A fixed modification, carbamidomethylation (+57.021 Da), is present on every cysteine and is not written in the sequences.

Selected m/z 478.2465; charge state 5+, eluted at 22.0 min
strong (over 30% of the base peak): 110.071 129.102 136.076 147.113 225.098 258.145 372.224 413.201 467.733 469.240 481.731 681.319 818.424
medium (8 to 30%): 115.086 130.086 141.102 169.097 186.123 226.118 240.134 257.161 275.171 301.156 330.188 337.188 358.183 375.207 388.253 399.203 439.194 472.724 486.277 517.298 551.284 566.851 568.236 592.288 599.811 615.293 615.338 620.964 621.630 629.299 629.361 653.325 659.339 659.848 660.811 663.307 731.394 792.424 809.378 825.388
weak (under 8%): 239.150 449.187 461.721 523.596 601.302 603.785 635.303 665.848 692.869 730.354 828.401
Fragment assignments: 147.113 y1 +K, 275.171 y2 +Q, 372.224 y3 +P, 629.361 y6 +GSL, 792.424 y7 +Y, 551.284 y10++ +TAH, 358.183 b4, 486.277 b5 +K, 601.302 b6 +D, 301.156 b6++, 825.388 b8 +SH, 413.201 b8++, 481.731 b9++ +H, 129.102 y1-H2O, 130.086 y1-NH3, 257.161 y2-H2O, 258.145 y2-NH3, 472.724 b9-H2O++, 330.188 a4, 141.102 PA-CO internal, 169.097 PA internal, 186.123 GK internal, 225.098 SH internal, 226.118 PQ internal, 110.071 immonium H, 136.076 immonium Y
Shortlist:
  RGSGKDSHHPARTAHYGSLPQK: high
PTMs: none
Calculated monoisotopic mass: 2386.2003 Da
Explained intensity: 55%
Cleavages seen: 11 of 21
Protein match: Myelin basic protein (MBP, P02686)
Position in protein: 188-209
Species: Homo sapiens
Measured neutral mass: 2386.196 Da
Order not fixed by the main ion series: R1-G4, S7-H8, P10-R12, T13-H15, G17-L19

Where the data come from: Origin (species): Homo sapiens. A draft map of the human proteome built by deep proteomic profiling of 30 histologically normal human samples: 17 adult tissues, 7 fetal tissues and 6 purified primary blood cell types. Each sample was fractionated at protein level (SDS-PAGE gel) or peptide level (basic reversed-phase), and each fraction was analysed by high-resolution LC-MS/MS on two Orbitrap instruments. Recorded for this sample: clinical group: histologically normal; time: adult; material: spinal cord; extract: basic reversed-phase peptide fractionation; method: basic reversed-phase fractionation, LTQ Orbitrap Elite; fraction: 14. Cleaved with trypsin. Precursor fragmentation: HCD.